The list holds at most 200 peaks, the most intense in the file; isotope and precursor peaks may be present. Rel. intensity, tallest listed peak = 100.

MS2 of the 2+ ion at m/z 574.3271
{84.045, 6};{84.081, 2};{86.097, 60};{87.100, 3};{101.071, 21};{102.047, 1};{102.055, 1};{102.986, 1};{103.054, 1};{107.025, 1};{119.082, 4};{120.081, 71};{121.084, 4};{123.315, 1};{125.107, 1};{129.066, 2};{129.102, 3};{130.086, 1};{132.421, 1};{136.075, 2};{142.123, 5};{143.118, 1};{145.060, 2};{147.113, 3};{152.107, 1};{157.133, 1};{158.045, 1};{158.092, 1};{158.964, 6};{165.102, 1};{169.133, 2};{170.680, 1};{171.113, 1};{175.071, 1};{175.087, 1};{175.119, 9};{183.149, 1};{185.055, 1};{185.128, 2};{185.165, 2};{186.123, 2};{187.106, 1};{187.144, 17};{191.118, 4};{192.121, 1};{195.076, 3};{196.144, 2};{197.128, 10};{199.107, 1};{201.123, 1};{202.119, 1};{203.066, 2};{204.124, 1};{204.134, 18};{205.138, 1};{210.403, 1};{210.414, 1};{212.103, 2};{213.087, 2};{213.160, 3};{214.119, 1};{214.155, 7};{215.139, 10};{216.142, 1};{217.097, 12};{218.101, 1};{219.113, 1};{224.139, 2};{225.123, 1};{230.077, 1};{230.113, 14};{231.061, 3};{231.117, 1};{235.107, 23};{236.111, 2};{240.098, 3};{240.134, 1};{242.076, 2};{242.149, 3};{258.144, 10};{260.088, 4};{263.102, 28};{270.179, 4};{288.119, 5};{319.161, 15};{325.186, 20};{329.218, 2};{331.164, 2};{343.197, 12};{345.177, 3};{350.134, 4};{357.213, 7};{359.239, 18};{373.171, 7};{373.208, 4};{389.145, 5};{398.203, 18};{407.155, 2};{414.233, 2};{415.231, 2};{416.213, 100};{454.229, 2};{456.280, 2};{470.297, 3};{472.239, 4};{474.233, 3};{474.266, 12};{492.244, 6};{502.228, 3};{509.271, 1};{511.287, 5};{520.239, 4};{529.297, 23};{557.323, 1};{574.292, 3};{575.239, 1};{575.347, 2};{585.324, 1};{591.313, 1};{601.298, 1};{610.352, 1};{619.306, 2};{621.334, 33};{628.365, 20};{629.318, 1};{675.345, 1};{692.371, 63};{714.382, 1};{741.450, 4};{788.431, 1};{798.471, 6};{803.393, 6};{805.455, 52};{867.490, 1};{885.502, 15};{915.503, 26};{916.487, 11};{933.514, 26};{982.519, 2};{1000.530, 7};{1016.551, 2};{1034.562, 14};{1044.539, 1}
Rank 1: ITQLAFDALR
How sure: 99%
Calculated mass: 1146.6397 Da
Error: -0.1 ppm
Explained intensity: 58%
Bond coverage: 8 of 9
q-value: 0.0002
Source protein: ABC efflux transporter, FtsX-domain permease protein (NCAV_1625, A0A2K5AT08)
Protein positions: 6-15
Measured neutral mass: 1146.640 Da
Matched peaks: Imm-F at 120.081; y6+ at 692.371; Imm-L/I at 86.097; y7+ at 805.455; y5+ at 621.334; FD internal at 263.102; y8+ at 933.514; y8-H2O+ at 915.503; FD-CO internal at 235.107; Imm-Q at 101.071; b3-H2O+ at 325.186; y3+ at 359.239; a2+ at 187.144; TQ internal at 230.113; y9+ at 1034.562; y4+ at 474.266; b3+ at 343.197; y8-NH3+ at 916.487; b2-H2O+ at 197.128; b2+ at 215.139; y1+ at 175.119; QL-CO internal at 214.155; Imm-Q-NH3 at 84.045; Imm-F isotope at 121.084; AF-CO internal at 191.118; Imm-L/I isotope at 87.100; QL internal at 242.149; TQ-H2O internal at 212.103; TQLA internal at 414.233; FD-CO internal isotope at 236.111; LA internal at 185.128; b4+ at 456.280; y9-H2O+ at 1016.551; AF internal at 219.113; b2+ isotope at 216.142; TQ-CO internal at 202.119; LA-CO internal at 157.133; y9-NH3++ at 509.271; AF-CO internal isotope at 192.121; y6-NH3+ at 675.345; y7-NH3+ at 788.431; TQ internal isotope at 231.117; y1-NH3+ at 158.092

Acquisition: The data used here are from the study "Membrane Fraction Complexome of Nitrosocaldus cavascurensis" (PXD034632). Biological source: Candidatus Nitrosocaldus cavascurensis. Sample conditions: material: cell membrane fraction; medium: freshwater medium with 1 mM ammonium chloride and 1 mM pyruvate; setting: bioreactor batch culture at 68 °C, pH 7.0; extract: n-dodecyl-beta-D-maltoside solubilized membrane proteins, blue-native PAGE gel bands. Protein digestion was performed with trypsin. Spectra were acquired on Q Exactive HF. Peaks come from MaxQuant's processed lists, in which most multiply charged fragments are given as 1+.